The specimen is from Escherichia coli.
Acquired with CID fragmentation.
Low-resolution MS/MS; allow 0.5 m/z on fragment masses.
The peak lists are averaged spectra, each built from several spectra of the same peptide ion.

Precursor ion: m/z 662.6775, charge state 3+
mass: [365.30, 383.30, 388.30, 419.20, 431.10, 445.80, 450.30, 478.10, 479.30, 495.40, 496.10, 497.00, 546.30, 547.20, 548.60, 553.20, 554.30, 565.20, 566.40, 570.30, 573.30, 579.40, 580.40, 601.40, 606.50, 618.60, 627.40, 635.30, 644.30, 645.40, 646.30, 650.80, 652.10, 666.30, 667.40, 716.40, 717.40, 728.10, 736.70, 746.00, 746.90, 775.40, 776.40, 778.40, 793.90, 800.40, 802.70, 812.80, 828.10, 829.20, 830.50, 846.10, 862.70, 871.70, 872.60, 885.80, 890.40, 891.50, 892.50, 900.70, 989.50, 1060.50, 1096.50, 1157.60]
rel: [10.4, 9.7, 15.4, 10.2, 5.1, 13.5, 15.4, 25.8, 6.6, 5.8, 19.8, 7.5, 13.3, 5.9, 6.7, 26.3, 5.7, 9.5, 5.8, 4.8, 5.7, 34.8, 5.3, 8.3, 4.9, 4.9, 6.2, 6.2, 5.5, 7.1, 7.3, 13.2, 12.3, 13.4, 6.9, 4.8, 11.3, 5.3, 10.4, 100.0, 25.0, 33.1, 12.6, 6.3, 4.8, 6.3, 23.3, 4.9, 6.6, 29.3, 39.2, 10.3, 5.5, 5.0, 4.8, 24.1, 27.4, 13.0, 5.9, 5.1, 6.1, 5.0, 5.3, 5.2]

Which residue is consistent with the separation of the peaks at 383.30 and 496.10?
The spacing comes out at 112.80. That corresponds to leucine or isoleucine (L/I), residue mass 113.08.

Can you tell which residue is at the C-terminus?
Arginine (R).

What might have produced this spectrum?
1. Q(pyro)IASLGIYPAVDPLDSTSR (confidence 0.99)

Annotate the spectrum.
450.30,y4+
565.20,y5+
775.40,y7+
388.30,y7++
890.40,y8+
445.80,y8++
989.50,y9+
495.40,y9++
1060.50,y10+
1157.60,y11+
579.40,y11++
717.40,y13++
746.00,y14++
802.70,y15++
846.10,y16++
383.30,b4+
496.10,b5+
553.20,b6+
666.30,b7+
829.20,b8+
1096.50,b11+
478.10,b5-H2O+
479.30,b5-H2O+ 13C
497.00,b5+ 13C
554.30,b6+ 13C
667.40,b7+ 13C
776.40,y7+ 13C
891.50,y8+ 13C

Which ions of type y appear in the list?
y4, y5, y7, y8, y9, y10, y11, y13, y14, y15 and y16.

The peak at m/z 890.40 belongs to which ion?
The peak at m/z 890.40 is assigned to y8+, which represents the last 8 residues (DPLDSTSR), charge 1+.